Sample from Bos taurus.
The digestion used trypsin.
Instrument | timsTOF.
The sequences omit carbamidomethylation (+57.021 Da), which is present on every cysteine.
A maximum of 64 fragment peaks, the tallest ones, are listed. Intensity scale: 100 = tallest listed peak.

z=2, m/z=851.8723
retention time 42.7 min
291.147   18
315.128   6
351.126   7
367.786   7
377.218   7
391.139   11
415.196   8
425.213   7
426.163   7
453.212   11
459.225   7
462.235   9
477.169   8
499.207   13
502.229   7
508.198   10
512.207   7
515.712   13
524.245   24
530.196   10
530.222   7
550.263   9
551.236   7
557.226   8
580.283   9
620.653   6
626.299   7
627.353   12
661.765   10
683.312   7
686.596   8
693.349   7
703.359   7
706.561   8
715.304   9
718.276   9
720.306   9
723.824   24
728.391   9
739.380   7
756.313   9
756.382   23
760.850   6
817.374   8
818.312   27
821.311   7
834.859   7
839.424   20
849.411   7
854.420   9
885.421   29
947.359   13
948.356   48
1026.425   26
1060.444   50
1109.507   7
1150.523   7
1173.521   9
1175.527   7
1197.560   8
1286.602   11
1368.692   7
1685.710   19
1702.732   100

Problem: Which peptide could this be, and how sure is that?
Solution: {"GEAGQSLLEM(+15.99)M(+15.99)AYDR": 0.99}

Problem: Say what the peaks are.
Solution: p = 1702.732, y(8) = 1060.444, b(9) = 885.421, y(6) = 818.312, y(4) = 524.245, b(8) = 756.382, y(7) = 947.359, y(3) = 453.212, a(8) = 728.391, y(9) = 1173.521, b(5)-NH3 = 426.163, b(6)-H2O = 512.207, b(6) = 530.222, b(4) = 315.128

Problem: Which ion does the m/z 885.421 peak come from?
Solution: m/z 885.421 corresponds to b(9), i.e. the first 9 residues (GEAGQSLLE), charge 1+.